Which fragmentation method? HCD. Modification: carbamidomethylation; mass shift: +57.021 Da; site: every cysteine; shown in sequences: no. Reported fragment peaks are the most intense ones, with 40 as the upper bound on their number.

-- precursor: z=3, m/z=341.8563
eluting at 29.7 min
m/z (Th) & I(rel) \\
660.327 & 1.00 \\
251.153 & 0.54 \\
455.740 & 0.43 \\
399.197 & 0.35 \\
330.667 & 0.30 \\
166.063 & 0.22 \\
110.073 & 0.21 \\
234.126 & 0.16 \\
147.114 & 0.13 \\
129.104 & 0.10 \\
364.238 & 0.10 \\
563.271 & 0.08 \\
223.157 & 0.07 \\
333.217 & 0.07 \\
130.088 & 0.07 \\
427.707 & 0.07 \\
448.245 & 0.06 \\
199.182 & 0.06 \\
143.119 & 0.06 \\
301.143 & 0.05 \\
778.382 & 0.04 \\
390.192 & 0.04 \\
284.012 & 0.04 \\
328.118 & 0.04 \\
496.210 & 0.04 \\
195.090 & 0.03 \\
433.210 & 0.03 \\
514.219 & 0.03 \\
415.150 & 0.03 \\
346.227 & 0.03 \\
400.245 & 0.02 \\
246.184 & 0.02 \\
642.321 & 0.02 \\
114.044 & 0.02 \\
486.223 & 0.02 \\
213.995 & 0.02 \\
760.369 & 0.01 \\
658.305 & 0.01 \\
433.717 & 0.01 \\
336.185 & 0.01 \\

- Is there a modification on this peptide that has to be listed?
  No, none to report.

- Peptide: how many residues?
  9 residues.

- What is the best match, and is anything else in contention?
  LIHPDDSVK (0.99)

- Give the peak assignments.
  imm H 110.07
y1-H2O 129.10
y1-NH3 130.09
y1 147.11
a2 199.18
internal IH-CO 223.16
y2 246.18
internal IH 251.15
internal PDD 328.12
y6++ 330.67
y3 333.22
precursor-NH3+++ 336.19
b3-H2O 346.23
b3 364.24
y7-H2O++ 390.19
y7++ 399.20
internal PDDS 415.15
y4 448.25
y8++ 455.74
internal PDDSV 514.22
y5 563.27
y6-H2O 642.32
y6 660.33
b7-H2O 760.37
b7 778.38

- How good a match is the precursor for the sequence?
  By calculation the m/z is 341.8538, which means an error of +7.2 ppm.